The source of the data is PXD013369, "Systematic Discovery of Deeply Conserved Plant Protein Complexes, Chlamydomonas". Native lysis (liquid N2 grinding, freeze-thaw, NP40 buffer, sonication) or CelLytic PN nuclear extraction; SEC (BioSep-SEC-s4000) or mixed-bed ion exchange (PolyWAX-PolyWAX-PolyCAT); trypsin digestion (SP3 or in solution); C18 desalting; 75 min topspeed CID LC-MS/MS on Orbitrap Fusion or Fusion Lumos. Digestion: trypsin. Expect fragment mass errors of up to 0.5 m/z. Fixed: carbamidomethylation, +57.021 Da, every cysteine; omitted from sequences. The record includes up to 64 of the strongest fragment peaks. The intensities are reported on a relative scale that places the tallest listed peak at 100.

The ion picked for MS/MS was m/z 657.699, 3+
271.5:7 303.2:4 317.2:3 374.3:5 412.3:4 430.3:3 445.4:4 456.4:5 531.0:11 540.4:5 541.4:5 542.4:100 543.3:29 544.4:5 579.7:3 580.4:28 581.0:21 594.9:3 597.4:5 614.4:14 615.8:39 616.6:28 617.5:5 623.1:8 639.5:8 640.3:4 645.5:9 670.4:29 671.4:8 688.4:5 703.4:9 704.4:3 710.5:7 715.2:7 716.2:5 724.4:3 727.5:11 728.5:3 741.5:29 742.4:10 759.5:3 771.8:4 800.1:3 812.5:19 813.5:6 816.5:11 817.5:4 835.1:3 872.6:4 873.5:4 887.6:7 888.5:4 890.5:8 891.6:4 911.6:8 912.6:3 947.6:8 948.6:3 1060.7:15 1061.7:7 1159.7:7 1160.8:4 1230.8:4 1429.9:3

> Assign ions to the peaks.
303.2  y2
317.2  b3
374.3  y3
412.3  b4-H2O
430.3  b4
445.4  y4
456.4  y9^2
531.0  b10^2
541.4  y11^2
542.4  y5
580.4  b11^2
597.4  b6-NH3
614.4  b6
615.8  b12^2
623.1  y12^2
670.4  y6
671.4  y6 iso1
710.5  b7-NH3
715.2  y14^2
727.5  b7
728.5  b7 iso1
741.5  y7
742.4  y7 iso1
812.5  y8
813.5  y8 iso1
835.1  b17^2
872.6  b8-H2O
873.5  b8-NH3
890.5  b8
891.6  b8 iso1
911.6  y9
912.6  y9 iso1
947.6  b9
948.6  b9 iso1
1060.7  b10
1061.7  b10 iso1
1159.7  b11
1160.8  b11 iso1
1230.8  b12
1429.9  b14

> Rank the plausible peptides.
- MNALLALYGIVAAQPAAQR, 0.99

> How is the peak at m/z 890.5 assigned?
mz=890.5; ion=b8; description=the first 8 residues (MNALLALY), charge 1+

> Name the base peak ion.
Ion y5 is the peak at m/z 542.4: the last 5 residues (PAAQR), charge 1+.

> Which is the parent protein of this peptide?
Uncharacterized protein (CHLRE_09g417200v5, A8J538), residues 119 to 137.